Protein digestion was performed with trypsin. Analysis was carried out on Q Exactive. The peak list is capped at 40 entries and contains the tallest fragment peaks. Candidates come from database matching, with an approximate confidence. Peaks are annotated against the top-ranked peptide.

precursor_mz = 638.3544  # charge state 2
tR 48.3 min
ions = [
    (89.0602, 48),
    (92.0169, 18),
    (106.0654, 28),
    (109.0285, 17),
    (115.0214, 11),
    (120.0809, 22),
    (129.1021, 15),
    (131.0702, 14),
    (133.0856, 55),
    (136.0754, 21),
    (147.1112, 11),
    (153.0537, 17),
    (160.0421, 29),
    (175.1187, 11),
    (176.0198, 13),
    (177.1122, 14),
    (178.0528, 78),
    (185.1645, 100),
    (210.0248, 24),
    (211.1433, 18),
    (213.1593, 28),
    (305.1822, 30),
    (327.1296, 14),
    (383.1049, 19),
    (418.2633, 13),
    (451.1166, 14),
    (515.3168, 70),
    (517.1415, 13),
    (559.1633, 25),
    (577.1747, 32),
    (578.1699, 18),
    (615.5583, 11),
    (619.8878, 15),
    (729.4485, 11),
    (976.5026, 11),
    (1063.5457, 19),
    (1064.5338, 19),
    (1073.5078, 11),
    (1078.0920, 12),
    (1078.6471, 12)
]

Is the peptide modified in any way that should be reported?
Yes, the peptide carries carbamidomethylation on C5.

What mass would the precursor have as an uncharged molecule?
Computed: 1274.694 Da. Method: (m/z − 1.00728) × 2.

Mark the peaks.
y1 147.1112; y3 305.1822; y4 418.2633; y5 515.3168; y7 729.4485; y9 976.5026; y10 1063.5457; b2 213.1593; y1-H2O 129.1021; a2 185.1645

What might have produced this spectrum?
{"LVSSC[Carbamidomethyl]TLPLTGK": "high, 99%"}

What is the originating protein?
Probable succinyl-CoA:3-ketoacid coenzyme A transferase subunit B (scoB, I7G586), residues 154 to 165.

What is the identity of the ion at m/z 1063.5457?
Ion: y10. m/z: 1063.5457. Corresponds to the last 10 residues (SSCTLPLTGK), charge 1+.